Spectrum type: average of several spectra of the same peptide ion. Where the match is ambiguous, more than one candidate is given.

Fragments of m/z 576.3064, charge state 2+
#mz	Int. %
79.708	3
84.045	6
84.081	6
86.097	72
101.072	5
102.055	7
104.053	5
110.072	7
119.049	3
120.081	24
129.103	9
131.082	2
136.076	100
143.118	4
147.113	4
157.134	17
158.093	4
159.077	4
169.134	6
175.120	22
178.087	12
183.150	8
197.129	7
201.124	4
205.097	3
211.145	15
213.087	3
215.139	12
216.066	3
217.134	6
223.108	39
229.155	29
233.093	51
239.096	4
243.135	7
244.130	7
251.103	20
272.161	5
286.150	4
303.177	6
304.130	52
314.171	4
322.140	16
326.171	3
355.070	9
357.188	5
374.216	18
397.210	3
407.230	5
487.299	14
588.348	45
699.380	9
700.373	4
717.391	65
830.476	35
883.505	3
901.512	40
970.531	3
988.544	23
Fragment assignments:
- y1 +R, 175.120
- y2 +Q, 303.177
- y3 +A, 374.216
- y4 +L, 487.299
- y5 +T, 588.348
- y6 +E, 717.391
- y7 +L, 830.476
- y8 +A, 901.512
- y9 +S, 988.544
- b2 +YS, 251.103
- b3 +A, 322.140
- y1-NH3, 158.093
- y2-NH3, 286.150
- y3-NH3, 357.188
- y6-H2O, 699.380
- y7-NH3(2+), 407.230
- y8-H2O, 883.505
- y9-H2O, 970.531
- b2-H2O, 233.093
- b3-H2O, 304.130
- a2, 223.108
- internal SA-CO, 131.082
- internal SA, 159.077
- internal TL-H2O, 197.129
- internal TL, 215.139
- internal LE, 243.135
- internal SAL, 272.161
- internal ALE, 314.171
- Imm-E-H2O, 84.045
- Imm-L/I, 86.097
- Imm-Q, 101.072
- Imm-E, 102.055
- Imm-Y, 136.076
- y6-H2O isotope, 700.373
Candidates: {"YSALETLAQR": "99%"}
PTMs: none
Elemental formula: C50H82N14O17
Monoisotopic mass: 1150.5982 Da
Bonds covered: 9 of 9
Protein: Small ribosomal subunit protein uS7 (rpsG, P02359)
Protein positions: 44-53

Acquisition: Species: Escherichia coli. Fragmentation was carried out by HCD.